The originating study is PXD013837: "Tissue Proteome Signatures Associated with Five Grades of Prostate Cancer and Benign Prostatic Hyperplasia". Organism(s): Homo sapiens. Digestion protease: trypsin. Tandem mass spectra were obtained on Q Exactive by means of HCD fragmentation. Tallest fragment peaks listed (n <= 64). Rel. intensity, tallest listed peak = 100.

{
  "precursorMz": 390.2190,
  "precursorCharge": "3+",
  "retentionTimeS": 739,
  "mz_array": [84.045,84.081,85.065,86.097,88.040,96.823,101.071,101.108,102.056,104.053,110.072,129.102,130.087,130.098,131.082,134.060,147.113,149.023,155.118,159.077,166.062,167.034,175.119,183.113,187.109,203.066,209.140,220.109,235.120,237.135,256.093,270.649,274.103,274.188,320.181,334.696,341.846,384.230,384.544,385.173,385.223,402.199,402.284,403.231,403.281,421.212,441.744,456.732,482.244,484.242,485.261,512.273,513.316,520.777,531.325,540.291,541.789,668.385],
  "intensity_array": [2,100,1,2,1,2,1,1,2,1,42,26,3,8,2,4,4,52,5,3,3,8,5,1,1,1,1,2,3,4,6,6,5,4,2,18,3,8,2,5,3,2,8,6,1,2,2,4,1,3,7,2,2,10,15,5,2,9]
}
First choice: KASDVHEVRK
ID confidence: 99%
Formula: C49H85N17O16
Error: -0.7 ppm
Explained intensity: 66%
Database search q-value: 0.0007
Protein match: Pyruvate kinase PKM (PKM, P14618)
Residues: 247-256
Precursor neutral mass: 1167.635 Da
Order taken from the database: V8-R9
Identified fragments: 84.045 (imm(E-18)), 84.081 (imm(K-17)), 88.040 (imm(D)), 101.108 (a1), 102.056 (imm(E)), 110.072 (imm(H)), 129.102 (y1-18), 130.087 (y1-17), 147.113 (y1), 183.113 (b2-17), 256.093 (internal-ASD-18), 274.103 (internal-ASD), 334.696 (y5(2+)), 384.230 (y6(2+)), 384.544 (parent-17(3+)), 385.173 (b4-17), 385.223 (internal-EVR), 402.199 (b4), 402.284 (y3), 441.744 (y7(2+)), 484.242 (b5-17), 485.261 (y8(2+)), 513.316 (y4-18), 520.777 (y9(2+)), 531.325 (y4), 668.385 (y5)